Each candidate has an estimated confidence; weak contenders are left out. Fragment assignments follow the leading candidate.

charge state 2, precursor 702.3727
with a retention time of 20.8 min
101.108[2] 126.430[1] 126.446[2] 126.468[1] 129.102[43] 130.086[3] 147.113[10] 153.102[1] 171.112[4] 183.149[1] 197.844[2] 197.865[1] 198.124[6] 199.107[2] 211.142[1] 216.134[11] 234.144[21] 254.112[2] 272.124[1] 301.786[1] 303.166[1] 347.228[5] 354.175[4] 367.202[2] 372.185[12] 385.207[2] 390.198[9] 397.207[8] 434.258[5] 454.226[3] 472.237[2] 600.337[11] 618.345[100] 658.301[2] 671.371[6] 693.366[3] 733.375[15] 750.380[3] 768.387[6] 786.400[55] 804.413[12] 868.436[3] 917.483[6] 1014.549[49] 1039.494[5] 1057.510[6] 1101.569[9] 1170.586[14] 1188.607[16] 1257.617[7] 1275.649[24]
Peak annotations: 147.113: y1+ +K, 234.144: y2+ +S, 347.228: y3+ +L, 434.258: y4+ +S, 618.345: y6+ +PS, 733.375: y7+ +D, 804.413: y8+ +A, 917.483: y9+ +L, 1014.549: y10+ +P, 1101.569: y11+ +S, 1188.607: y12+ +S, 1275.649: y13+ +S, 216.134: b2+ +KS, 303.166: b3+ +S, 390.198: b4+ +S, 600.337: b6+ +PL, 671.371: b7+ +A, 786.400: b8+ +D, 1057.510: b11+ +PSS, 1170.586: b12+ +L, 1257.617: b13+ +S, 129.102: y1-H2O+, 130.086: y1-NH3+, 198.124: b2-H2O+, 199.107: b2-NH3+, 372.185: b4-H2O+, 768.387: b8-H2O+, 1039.494: b11-H2O+, 101.108: a1+, 693.366: precursor-H2O++, 183.149: internal PL-CO, 211.142: internal PL, 254.112: internal SSP-H2O, 272.124: internal SSP, 385.207: internal SSPL, 397.207: internal PLAD, 472.237: internal PSSLS
Candidate peptides:
- KSSSPLADPSSLSK 99%
PTMs: none
Elemental formula: C59H102N16O23
Explained intensity: 94%
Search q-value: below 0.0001
Protein: Proteasome subunit alpha type (SMACR_06755, A0A8S8ZT95)
Location: 50-63
Taxon: Sordaria macrospora
Precursor neutral mass: 1402.731 Da
Stretches of unproven order: P9-S10

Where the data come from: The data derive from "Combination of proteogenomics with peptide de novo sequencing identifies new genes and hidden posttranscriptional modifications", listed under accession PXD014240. Material from Sordaria macrospora was analysed. Experimental condition: strain: R19027 (wild type); genotype: wild type; genome: PRJNA391581; material: mycelium; time: 7 days; medium: BMM liquid medium; method: trypsin digestion, pH 8. The peptides come from proteins digested with trypsin.